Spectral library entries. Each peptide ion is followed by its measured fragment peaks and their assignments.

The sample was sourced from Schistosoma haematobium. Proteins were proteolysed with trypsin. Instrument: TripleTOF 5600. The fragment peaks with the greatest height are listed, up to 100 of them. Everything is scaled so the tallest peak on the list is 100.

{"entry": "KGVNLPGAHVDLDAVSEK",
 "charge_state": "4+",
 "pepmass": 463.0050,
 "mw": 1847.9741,
 "mzs": [84.077, 86.092, 110.066, 129.097, 130.082, 136.073, 147.107, 189.082, 196.104, 198.123, 200.135, 201.120, 209.099, 209.136, 211.139, 217.079, 218.146, 226.114, 229.116, 237.133, 240.130, 248.112, 258.141, 266.122, 267.178, 271.138, 276.153, 282.179, 285.189, 294.116, 295.178, 297.190, 309.191, 335.182, 337.188, 344.146, 345.171, 348.193, 352.158, 354.214, 363.186, 365.110, 365.186, 382.208, 384.229, 399.236, 415.187, 428.288, 434.257, 444.241, 467.295, 467.309, 480.225, 481.280, 484.321, 484.338, 495.297, 512.323, 528.234, 533.298, 541.376, 556.787, 577.269, 577.281, 599.300, 599.310, 601.352, 627.299, 648.326, 651.312, 654.463, 660.348, 691.376, 708.348, 737.447, 740.396, 761.414, 787.388, 805.385, 805.401, 858.423, 874.492, 874.505, 876.448, 925.010, 975.513, 1071.576, 1088.602, 1184.641, 1201.657, 1240.630, 1280.761, 1316.721, 1320.668, 1337.677, 1337.688, 1369.749, 1387.752, 1388.795, 1465.790],
 "intensities": [18, 47, 18, 24, 10, 4, 14, 4, 4, 7, 6, 4, 5, 5, 4, 4, 6, 4, 4, 5, 7, 7, 18, 9, 6, 6, 10, 4, 8, 5, 3, 11, 5, 11, 25, 6, 7, 3, 4, 14, 87, 5, 8, 93, 3, 54, 4, 22, 7, 4, 4, 3, 5, 4, 5, 4, 16, 36, 6, 31, 7, 7, 6, 14, 8, 4, 5, 7, 11, 3, 10, 11, 4, 7, 12, 7, 7, 4, 7, 16, 4, 7, 3, 26, 6, 16, 4, 22, 4, 5, 19, 11, 36, 7, 31, 100, 3, 26, 8, 9],
 "annotation": ["", "", "", "", "", "", "", "", "", "", "", "", "", "", "", "", "", "", "", "", "", "", "y2-H2O", "", "b3-H2O", "", "y2", "", "b3", "", "", "", "", "", "", "int(DLD)", "y3-H2O", "", "", "", "y3", "", "", "b4-NH3", "int(GVNL)", "b4", "int(DLDA)", "", "", "y4-H2O", "", "", "", "", "", "", "b5-NH3", "b5", "", "y5", "", "y10²⁺", "", "int(PGAHVD)", "", "", "b12²⁺", "", "y6", "", "", "y13-H2O²⁺", "", "", "b8", "", "y7", "", "", "", "y8-H2O", "b9", "", "y8", "", "y9", "b11-NH3", "b11", "b12-NH3", "b12", "y12", "", "b13", "y13-NH3", "y13", "", "b14-H2O", "b14", "", ""]}
Certainty: 0.99